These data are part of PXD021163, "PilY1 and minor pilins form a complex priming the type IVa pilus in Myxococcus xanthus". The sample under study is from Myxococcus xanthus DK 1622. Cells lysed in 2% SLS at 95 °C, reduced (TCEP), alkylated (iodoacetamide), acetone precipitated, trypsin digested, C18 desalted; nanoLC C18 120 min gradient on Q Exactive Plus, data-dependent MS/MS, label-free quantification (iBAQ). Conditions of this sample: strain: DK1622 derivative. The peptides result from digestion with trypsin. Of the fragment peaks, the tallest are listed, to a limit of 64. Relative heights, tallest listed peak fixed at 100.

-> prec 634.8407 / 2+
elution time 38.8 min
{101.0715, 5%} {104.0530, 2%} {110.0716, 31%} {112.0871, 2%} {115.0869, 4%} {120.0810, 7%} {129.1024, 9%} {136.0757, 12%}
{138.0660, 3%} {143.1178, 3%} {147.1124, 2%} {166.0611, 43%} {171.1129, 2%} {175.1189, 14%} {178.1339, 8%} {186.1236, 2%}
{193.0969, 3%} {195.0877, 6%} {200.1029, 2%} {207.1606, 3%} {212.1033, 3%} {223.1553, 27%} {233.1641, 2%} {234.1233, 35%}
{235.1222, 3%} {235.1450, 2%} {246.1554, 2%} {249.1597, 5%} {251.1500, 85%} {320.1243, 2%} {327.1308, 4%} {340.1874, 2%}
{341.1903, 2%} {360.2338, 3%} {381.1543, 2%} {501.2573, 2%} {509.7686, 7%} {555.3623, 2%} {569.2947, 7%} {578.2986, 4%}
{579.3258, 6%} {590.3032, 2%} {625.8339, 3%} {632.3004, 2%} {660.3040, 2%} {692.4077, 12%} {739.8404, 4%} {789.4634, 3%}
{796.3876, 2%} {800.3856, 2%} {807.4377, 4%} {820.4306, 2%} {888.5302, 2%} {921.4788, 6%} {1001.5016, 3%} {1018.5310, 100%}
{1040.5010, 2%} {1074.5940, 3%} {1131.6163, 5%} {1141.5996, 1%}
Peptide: LHPNDLGYIAR
Reliability: 0.90
Mods: none | Elemental formula: C57H89N17O16 | Precursor error: -0.4 ppm | Bond coverage: 8 of 10 | Precursor neutral mass: 1267.667 Da | Stretches of unproven order: G7-I9
Explained peaks: 175.12: y1; 246.16: y2; 579.33: y5; 692.41: y6; 807.44: y7; 921.48: y8; 1018.53: y9; 509.77: y9++; 578.30: y10++; 251.15: b2; 1001.50: y9-NH3; 501.26: y9-NH3++; 569.29: y10-H2O++; 223.16: a2; 625.83: parent-H2O++; 143.12: int. LG-CO; 171.11: int. LG; 212.10: int. PN; 327.13: int. PND; 110.07: H immonium; 112.09: R-NH3 immonium; 136.08: Y immonium
Likely also present: HGGEVAYPVALR [z=2] - 195.09: b2; 381.15: b4; 555.36: y5; 789.46: y7; 888.53: y8; 1074.59: y10; 1131.62: y11